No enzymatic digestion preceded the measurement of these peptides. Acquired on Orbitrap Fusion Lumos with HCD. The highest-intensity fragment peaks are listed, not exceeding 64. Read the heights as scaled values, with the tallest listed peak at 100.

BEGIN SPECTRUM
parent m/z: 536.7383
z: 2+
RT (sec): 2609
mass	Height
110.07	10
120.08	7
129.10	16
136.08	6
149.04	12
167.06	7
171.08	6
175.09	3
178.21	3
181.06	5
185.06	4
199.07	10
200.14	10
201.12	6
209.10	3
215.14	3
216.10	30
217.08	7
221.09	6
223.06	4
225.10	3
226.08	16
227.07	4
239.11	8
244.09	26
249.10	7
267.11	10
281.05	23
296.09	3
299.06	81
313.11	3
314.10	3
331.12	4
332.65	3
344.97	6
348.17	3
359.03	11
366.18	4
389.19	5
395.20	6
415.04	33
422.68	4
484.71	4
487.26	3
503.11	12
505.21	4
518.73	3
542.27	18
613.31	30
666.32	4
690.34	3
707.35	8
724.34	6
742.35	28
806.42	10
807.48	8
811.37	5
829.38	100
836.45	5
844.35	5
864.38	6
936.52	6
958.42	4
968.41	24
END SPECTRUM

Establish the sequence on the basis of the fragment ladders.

Precursor neutral mass is 1071.462 Da (m/z 536.7383, charge state 2+).

Take water plus a proton (19.018) as the start and read the y series from the C-terminus:
y? 395.20: +376.18 = a gap, left open
y? 542.27: +147.07 = F
y? 613.31: +71.04 = A
y? 742.35: +129.04 = E
y? 829.38: +87.03 = S
y? 958.42: +129.04 = E
Mass difference, last y ion to MH+: 114.05 = N

From a start of one proton (1.007), the b ions read from the N-terminal end:
b2 244.09: +243.08 = a gap, perhaps D + Q, or E + N, or G + W
b3 331.12: +87.03 = S

So far the sequence reads NESEAF{376.18}, with masses in place of the unread parts.

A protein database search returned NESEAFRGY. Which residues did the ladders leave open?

376.18 Da is RGY, whose residues add up to 376.186.
Total: 1071.462 Da calculated, 1071.462 Da from the precursor.

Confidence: almost certain, 99%
Peak identities: 120.08 immonium F, 136.08 immonium Y, 199.07 internal ES-H2O, 216.10 a2, 217.08 internal ES, 221.09 y2-H2O, 226.08 b2-H2O, 227.07 b2-NH3, 244.09 b2, 313.11 b3-H2O, 314.10 b3-NH3, 331.12 b3, 395.20 y3, 542.27 y4, 613.31 y5, 724.34 y6-H2O, 742.35 y6, 811.37 y7-H2O, 829.38 y7, 958.42 y8